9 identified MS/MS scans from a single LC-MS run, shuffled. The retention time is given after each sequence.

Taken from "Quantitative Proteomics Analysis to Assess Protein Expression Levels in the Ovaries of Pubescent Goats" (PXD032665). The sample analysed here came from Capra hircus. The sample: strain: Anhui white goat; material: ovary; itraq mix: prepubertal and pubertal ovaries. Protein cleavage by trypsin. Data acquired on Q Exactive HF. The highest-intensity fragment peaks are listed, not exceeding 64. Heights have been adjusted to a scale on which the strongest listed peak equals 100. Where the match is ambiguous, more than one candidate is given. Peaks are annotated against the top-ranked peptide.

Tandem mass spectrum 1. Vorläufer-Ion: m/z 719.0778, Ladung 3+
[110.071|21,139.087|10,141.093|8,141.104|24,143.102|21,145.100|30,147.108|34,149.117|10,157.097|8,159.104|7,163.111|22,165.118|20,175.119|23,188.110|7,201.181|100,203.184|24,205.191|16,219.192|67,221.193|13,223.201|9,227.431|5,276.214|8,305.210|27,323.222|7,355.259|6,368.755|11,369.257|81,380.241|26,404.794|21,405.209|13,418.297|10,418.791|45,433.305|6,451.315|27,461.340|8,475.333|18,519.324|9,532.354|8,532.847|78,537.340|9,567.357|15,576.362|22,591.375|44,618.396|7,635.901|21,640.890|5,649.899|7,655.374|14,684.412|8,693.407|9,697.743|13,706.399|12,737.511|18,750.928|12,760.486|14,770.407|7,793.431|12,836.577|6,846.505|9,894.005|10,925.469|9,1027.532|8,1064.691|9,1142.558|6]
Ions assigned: b1^2 at 369.257, b4^2 at 532.847, b2^2 at 418.791, y3-CH4SO at 591.375, tag ion at 305.210, y1 at 451.315, b5^2 at 576.362, b3^2 at 475.333, b1 at 737.511, b5-H2O^2 at 567.357, y3 at 655.374, p-CH4SO^3 at 697.743, y5-CH4SO at 793.431, b8^2 at 750.928, y4-CH4SO at 706.399, b7^2 at 693.407, b4 at 1064.691, y7-CH4SO at 1027.532, b7-H2O^2 at 684.412, b6^2 at 649.899, y4 at 770.407, y1-H2O at 433.305, b2 at 836.577, y8-CH4SO at 1142.558, b6-H2O^2 at 640.890
Possible peptides:
* [iTRAQ8plex]-K[iTRAQ8plex]VLDSFSN[Deamidated]GM[Oxidation]K[iTRAQ8plex] (99%)
tR = 34.5 min

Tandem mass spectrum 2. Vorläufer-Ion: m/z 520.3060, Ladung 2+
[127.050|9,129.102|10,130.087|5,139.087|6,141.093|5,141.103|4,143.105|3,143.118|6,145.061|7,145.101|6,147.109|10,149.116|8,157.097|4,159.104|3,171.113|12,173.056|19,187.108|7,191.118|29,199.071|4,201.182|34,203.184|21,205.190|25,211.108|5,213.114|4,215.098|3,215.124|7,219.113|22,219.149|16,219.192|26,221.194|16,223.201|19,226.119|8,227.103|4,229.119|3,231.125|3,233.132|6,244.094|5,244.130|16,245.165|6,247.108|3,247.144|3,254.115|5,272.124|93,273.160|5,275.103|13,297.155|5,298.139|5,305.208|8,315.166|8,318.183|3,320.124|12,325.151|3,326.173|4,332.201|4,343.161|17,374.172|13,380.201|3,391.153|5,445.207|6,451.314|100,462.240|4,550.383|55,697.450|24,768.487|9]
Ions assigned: y1 at 451.314, b3 at 272.124, y2 at 550.383, internal AF-CO at 191.118, y3 at 697.450, internal AF at 219.113, b2 at 173.056, b4 at 343.161, internal FV-CO at 219.149, a3 at 244.130, internal VA at 171.113, y4 at 768.487, a4 at 315.166, tag ion at 305.208, a2 at 145.061, internal VA-CO at 143.118, b3-H2O at 254.115, b4-H2O at 325.151, internal FV at 247.144
Possible peptides:
* GDVAFVK[iTRAQ8plex] (95%)
tR = 32.3 min

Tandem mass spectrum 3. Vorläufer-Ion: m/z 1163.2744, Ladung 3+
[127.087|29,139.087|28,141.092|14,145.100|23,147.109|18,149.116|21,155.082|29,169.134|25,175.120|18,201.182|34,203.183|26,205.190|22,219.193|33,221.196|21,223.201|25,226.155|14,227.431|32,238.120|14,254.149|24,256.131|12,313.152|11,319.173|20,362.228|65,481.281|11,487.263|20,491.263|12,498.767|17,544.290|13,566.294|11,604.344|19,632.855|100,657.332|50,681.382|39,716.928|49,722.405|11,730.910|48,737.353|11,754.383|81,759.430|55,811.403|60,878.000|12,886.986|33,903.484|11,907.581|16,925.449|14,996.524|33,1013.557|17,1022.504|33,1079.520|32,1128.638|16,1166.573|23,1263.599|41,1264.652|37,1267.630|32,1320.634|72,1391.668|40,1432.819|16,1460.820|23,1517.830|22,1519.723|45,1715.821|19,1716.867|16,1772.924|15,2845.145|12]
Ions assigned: b7^2 at 632.855, y8 at 754.383, y15 at 1320.634, b1 at 362.228, y9 at 811.403, b10^2 at 759.430, y7 at 657.332, b9^2 at 730.910, y18 at 1519.723, y14 at 1263.599, y16 at 1391.668, b8^2 at 681.382, b13^2 at 886.986, y11 at 1022.504, y12 at 1079.520, internal GP at 155.082, internal GP-CO at 127.087, internal GPV at 254.149, b9 at 1460.820, y13 at 1166.573, b10 at 1517.830, y5 at 487.263, y3 at 319.173, b6^2 at 604.344, y20 at 1715.821, y1 at 175.120, b16^2 at 1013.557, b3 at 907.581, internal GPT-H2O at 238.120, y10 at 925.449, y6 at 544.290, b13-H2O^2 at 878.000, internal GPT at 256.131, internal GPTG at 313.152, internal P[Oxidation]K[iTRAQ8plex]GENG at 903.484, y8-NH3 at 737.353, b9-NH3^2 at 722.405
Possible peptides:
* [iTRAQ8plex]-GP[Oxidation]K[iTRAQ8plex]GENGPVGPTGPVGAAGPSGPNGPP[Oxidation]GPAGSR (90%)
tR = 31.0 min

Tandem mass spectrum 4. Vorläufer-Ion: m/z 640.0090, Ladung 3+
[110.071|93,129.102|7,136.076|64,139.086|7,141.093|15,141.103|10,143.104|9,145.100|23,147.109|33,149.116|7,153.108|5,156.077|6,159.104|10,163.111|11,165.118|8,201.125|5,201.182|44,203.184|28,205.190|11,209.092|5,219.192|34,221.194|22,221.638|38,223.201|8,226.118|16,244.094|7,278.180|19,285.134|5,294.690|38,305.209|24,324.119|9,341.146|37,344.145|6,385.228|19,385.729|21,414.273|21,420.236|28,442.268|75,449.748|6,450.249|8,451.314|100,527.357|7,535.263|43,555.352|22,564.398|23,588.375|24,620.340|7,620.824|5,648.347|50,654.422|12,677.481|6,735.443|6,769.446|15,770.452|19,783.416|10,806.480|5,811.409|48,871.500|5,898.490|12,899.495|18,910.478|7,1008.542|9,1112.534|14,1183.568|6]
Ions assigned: y1 at 451.314, Imm-H at 110.071, Imm-Y at 136.076, b3 at 648.347, b4 at 811.409, b2 at 535.263, y2^2 at 294.690, b1 at 420.236, y2 at 588.375, tag ion at 305.209, b7 at 1112.534, a4 at 783.416, y6 at 1008.542, b5 at 910.478, y3 at 735.443, b8 at 1183.568, internal FH at 285.134, y4 at 806.480
Possible peptides:
* [iTRAQ8plex]-N[Deamidated]DLYVSDAFHK[iTRAQ8plex] (99%)
tR = 38.5 min

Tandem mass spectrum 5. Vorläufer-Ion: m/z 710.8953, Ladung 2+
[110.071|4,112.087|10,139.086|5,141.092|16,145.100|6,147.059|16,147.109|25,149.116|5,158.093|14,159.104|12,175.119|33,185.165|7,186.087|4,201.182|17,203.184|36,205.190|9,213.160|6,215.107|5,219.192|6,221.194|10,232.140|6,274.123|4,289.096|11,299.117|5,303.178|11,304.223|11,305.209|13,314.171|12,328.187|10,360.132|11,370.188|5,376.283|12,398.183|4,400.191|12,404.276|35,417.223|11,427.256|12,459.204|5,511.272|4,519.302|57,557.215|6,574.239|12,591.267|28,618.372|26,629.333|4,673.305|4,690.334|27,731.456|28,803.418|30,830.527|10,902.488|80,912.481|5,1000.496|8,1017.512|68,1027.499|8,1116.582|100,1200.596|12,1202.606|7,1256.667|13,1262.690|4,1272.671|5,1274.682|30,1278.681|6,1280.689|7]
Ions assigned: y8 at 902.488, y9 at 1017.512, b2 at 519.302, b1 at 404.276, y1 at 175.119, y7 at 803.418, b4 at 731.456, y5 at 591.267, y6 at 690.334, b3 at 618.372, y1-NH3 at 158.093, internal DVLV at 427.256, y4-NH3 at 400.191, y5-NH3 at 574.239, a1 at 376.283, internal C[Propionamide]NA at 360.132, internal C[Propionamide]N at 289.096, y3 at 303.178, y4 at 417.223, b5 at 830.527, Imm-R-NH3 at 112.087, internal DVL at 328.187, y9-NH3 at 1000.496, internal VL-CO at 185.165, y2 at 232.140, internal VL at 213.160, internal VC[Propionamide]NA at 459.204, internal VC[Propionamide] at 274.123, internal NA at 186.087, y6-NH3 at 673.305
Possible peptides:
* [iTRAQ8plex]-VDVLVC[Propionamide]NAGR (90%)
tR = 41.0 min

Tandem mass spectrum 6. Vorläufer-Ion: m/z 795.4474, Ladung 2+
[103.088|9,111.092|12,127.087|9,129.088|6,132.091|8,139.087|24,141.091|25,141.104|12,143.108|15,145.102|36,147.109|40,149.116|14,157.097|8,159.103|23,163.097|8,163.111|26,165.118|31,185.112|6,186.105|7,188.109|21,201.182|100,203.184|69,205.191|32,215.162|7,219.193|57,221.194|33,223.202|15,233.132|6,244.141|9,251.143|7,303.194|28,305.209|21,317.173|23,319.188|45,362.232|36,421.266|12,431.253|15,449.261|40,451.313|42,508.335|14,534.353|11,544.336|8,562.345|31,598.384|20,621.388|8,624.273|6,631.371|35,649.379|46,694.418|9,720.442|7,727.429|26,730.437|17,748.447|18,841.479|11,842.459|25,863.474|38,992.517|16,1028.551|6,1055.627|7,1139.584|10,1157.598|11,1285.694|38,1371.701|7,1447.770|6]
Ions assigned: b4 at 649.379, y1 at 451.313, b2 at 449.261, b6 at 863.474, b1 at 362.232, b4-H2O at 631.371, b3 at 562.345, y3 at 727.429, y4 at 842.459, tag ion at 305.209, y2 at 598.384, b5 at 748.447, b5-H2O at 730.437, b7 at 992.517, b2-H2O at 431.253, a2 at 421.266, a3 at 534.353, b8 at 1139.584, a4 at 621.388, b3-H2O at 544.336, y6 at 1028.551
Possible peptides:
* [iTRAQ8plex]-GSLSVN[Deamidated]EFK[iTRAQ8plex] (99%)
tR = 35.6 min

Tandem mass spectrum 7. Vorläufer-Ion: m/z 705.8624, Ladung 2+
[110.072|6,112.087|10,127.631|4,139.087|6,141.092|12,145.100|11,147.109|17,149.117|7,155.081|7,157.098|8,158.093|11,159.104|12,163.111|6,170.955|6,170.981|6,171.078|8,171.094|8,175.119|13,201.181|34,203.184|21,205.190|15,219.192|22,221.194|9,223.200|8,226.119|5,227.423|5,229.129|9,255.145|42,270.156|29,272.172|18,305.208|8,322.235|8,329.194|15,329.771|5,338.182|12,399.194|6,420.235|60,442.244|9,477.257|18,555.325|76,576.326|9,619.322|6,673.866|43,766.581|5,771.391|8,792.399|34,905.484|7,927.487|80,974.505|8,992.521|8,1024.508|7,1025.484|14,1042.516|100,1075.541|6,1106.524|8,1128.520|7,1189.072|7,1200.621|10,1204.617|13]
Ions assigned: y9-CH4SO at 927.487, y5-CH4SO at 555.325, b1 at 420.235, p-CH4SO^2 at 673.866, y2-NH3 at 255.145, b5 at 792.399, b2 at 477.257, y2 at 272.172, y1 at 175.119, y1-NH3 at 158.093, Imm-R-NH3 at 112.087, b3 at 576.326, y7-CH4SO at 771.391, b7-H2O at 974.505, b7 at 992.521, b6 at 905.484, y5 at 619.322
Possible peptides:
* [iTRAQ8plex]-N[Deamidated]GVTDLSM[Oxidation]PR (98%)
tR = 29.3 min

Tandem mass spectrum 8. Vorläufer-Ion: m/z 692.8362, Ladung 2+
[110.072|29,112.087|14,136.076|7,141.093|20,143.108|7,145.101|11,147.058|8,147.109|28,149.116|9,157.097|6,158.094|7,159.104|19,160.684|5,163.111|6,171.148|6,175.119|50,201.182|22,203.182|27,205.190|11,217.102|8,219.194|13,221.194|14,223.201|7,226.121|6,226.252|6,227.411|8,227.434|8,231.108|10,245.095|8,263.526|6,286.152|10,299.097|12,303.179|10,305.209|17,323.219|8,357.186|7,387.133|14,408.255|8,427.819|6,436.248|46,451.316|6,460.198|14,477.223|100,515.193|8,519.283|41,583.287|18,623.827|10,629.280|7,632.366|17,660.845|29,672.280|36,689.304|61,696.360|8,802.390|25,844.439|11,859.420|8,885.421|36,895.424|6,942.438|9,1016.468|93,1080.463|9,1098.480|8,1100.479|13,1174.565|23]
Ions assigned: y3 at 477.223, y5 at 689.304, y1 at 175.119, b1 at 436.248, y5-NH3 at 672.280, y7-CH4SO at 885.421, y6 at 802.390, b2 at 583.287, internal PDC[Propionamide] at 387.133, y3-NH3 at 460.198, Imm-R-NH3 at 112.087, y2-NH3 at 286.152, y2 at 303.179, a1 at 408.255, internal PDC[Propionamide]Q at 515.193, b3 at 696.360, y1-NH3 at 158.094
Possible peptides:
* [iTRAQ8plex]-MM[Oxidation]IPDC[Propionamide]QR (85%)
* anything else (15%)
tR = 31.6 min

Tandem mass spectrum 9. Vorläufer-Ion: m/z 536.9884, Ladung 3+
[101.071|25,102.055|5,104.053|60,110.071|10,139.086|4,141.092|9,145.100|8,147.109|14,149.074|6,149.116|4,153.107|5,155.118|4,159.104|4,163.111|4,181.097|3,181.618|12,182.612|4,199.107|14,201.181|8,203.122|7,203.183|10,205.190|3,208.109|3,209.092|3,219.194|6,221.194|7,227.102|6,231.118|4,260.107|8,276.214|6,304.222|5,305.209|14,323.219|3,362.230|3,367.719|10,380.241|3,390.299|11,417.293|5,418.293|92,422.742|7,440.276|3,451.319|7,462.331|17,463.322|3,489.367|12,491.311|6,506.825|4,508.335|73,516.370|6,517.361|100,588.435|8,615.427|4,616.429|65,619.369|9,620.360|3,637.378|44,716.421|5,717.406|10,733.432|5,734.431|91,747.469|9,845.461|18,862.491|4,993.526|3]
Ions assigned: b2 at 517.361, b1 at 418.293, y3 at 734.431, b3 at 616.429, Imm-M at 104.053, y2 at 637.378, Imm-Q at 101.071, y4-NH3 at 845.461, tag ion at 305.209, a2 at 489.367, a1 at 390.299, y3^2 at 367.719, y3-NH3 at 717.406, b4 at 747.469, y2-H2O at 619.369, a3 at 588.435, internal MQ at 260.107, y4-H2O^2 at 422.742, y1 at 451.319, y3-H2O at 716.421, y4 at 862.491, y5 at 993.526
Possible peptides:
* [iTRAQ8plex]-LVVMQPE[Carbamidomethyl]K[iTRAQ8plex] (90%)
tR = 40.0 min